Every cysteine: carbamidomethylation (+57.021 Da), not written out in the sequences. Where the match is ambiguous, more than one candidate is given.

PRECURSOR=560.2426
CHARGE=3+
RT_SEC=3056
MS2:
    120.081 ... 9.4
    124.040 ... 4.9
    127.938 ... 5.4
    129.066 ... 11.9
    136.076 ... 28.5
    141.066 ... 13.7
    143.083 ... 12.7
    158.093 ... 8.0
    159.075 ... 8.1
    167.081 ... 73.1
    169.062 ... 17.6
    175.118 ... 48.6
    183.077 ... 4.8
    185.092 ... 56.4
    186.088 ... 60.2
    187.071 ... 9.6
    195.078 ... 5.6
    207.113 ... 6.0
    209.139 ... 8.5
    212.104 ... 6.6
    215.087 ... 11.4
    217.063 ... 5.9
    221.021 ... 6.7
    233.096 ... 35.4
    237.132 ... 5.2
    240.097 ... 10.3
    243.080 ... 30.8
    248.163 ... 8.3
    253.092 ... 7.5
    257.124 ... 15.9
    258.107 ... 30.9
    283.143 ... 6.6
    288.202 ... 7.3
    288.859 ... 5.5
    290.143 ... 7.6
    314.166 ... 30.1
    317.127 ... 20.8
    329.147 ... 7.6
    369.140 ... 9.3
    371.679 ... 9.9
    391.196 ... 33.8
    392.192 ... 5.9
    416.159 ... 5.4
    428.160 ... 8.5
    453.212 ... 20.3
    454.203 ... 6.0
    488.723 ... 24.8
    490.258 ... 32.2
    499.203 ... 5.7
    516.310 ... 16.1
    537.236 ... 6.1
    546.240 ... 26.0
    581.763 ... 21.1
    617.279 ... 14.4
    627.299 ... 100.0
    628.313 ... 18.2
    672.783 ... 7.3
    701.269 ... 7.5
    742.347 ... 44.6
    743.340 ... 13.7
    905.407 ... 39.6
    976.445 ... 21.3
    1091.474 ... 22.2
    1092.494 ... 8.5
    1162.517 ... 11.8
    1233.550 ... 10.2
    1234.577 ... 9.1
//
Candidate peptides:
* EMGQAADAYDHVTDR (firm)
Calculated mass: 1677.7053 Da; Explained intensity: 60%; Backbone bonds with an ion: 11 of 14; Taxon: Streptococcus pneumoniae; Neutral mass: 1677.706 Da
Annotation:
175.118 → y1
290.143 → y2
391.196 → y3
490.258 → y4
314.166 → y5++
742.347 → y6
371.679 → y6++
905.407 → y7
453.212 → y7++
976.445 → y8
488.723 → y8++
1091.474 → y9
546.240 → y9++
1162.517 → y10
581.763 → y10++
1233.550 → y11
617.279 → y11++
158.093 → y1-NH3
537.236 → y9-H2O++
672.783 → y12-NH3++
243.080 → b2-H2O
428.160 → b4-H2O
499.203 → b5-H2O
233.096 → a2
143.083 → internal-AA
159.075 → internal-AD-CO
186.088 → internal-GQ
187.071 → internal-AD
253.092 → internal-DH
257.124 → internal-GQA
258.107 → internal-AAD
317.127 → internal-MGQ
329.147 → internal-AADA
416.159 → internal-YDH
136.076 → immonium Y

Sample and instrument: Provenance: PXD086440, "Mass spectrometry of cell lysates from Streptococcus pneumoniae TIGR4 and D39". Species listed for the study: Streptococcus pneumoniae TIGR4 and Streptococcus pneumoniae D39. Proteins were digested with trypsin. Acquired on Q Exactive HF.